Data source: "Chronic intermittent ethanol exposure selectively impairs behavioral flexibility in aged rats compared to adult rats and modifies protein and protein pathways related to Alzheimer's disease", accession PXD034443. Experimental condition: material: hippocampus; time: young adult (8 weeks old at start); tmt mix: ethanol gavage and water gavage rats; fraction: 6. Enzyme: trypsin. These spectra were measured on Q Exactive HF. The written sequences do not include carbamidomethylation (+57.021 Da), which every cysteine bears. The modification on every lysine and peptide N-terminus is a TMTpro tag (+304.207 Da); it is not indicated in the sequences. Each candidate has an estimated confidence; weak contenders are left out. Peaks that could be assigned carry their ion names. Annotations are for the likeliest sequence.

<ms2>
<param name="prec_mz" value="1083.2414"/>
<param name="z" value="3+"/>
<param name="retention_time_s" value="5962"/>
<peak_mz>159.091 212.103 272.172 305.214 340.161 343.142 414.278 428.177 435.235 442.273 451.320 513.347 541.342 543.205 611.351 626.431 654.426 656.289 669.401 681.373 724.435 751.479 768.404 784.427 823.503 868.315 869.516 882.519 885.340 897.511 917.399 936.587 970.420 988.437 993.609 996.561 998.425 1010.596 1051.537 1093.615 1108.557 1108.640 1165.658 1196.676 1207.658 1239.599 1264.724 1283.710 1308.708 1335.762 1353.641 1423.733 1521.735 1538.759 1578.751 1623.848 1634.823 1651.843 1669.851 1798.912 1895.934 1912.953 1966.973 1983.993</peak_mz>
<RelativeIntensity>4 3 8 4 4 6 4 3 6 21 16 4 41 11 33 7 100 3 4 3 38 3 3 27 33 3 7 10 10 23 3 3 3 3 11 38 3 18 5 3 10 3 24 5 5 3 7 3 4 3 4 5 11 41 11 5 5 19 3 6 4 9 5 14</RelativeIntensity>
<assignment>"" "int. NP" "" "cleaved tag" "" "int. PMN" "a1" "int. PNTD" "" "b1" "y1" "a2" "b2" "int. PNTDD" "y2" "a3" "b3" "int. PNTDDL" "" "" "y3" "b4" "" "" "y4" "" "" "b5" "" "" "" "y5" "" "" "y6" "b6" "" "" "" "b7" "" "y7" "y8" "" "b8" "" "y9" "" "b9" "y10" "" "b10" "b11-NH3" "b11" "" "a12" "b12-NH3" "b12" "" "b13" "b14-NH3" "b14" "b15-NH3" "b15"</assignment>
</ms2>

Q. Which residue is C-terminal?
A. It is lysine (K).

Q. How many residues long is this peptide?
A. It has 24 residues.

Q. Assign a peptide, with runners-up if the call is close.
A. HVIPMNPNTDDLFNAVGDGIVLCK
Est. probability: 0.99
Runners-up: none in contention